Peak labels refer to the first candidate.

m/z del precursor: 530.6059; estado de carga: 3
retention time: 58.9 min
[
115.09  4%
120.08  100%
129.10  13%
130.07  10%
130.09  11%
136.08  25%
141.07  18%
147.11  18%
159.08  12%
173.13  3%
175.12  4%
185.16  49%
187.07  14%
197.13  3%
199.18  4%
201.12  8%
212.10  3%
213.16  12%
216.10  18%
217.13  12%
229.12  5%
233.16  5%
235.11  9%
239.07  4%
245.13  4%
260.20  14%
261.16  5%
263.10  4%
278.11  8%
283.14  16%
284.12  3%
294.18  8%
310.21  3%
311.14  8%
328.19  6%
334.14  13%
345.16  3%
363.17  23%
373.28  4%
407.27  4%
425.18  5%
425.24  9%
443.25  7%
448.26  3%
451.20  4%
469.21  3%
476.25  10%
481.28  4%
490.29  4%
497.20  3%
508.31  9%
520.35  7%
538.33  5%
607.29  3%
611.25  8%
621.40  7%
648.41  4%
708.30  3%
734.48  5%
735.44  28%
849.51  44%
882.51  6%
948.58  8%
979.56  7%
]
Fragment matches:
imm F: 120.08
y1-18: 129.10
y1-17: 130.09
imm Y: 136.08
y1: 147.11
a2: 159.08
b2: 187.07
int(NP): 212.10
int(SQ): 216.10
int(PF-28): 217.13
int(FI-28): 233.16
int(FS): 235.11
int(PF): 245.13
y2: 260.20
int(FI): 261.16
int(DF): 263.10
int(YN): 278.11
int(FY-28): 283.14
int(FY): 311.14
b3: 334.14
int(FSQ-18): 345.16
int(FSQ): 363.17
y3: 373.28
int(FYN): 425.18
a4: 469.21
int(SQFI): 476.25
y8-18^2: 481.28
y8^2: 490.29
b4: 497.20
y4: 520.35
int(PFSQF): 607.29
b5: 611.25
y5: 648.41
b6: 708.30
y6: 735.44
y7: 882.51
y8: 979.56
First choice: ADFYNPFSQFIIK 0.99
Modifications: none
Molecular formula: C78H108N16O20
Calculated mass: 1588.7926 Da
Intensity explained: 64%
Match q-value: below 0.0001
From protein: Membrane protein, related to K+ transport (VSAL_I0541, B6EMU7)
Protein positions: 30-42
Taxon: Aliivibrio salmonicida
Probable second peptide in the scan: LVDILTLFK/2 at m/z 531.33, with b2 213.16, y2 294.18, b3 328.19, y3 407.27, y4 508.31, y5 621.40, y6 734.48, y7 849.51, y8 948.58

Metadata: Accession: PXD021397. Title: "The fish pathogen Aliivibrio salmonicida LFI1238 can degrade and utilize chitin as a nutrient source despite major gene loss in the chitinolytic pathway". Organism: Aliivibrio salmonicida LFI1238. Sample details: strain: LFI1238; medium: minimal medium with 1% beta-chitin as sole carbon source; time: mid-exponential phase. Peptides were generated by digestion with trypsin. Spectra were recorded on Q Exactive using HCD fragmentation.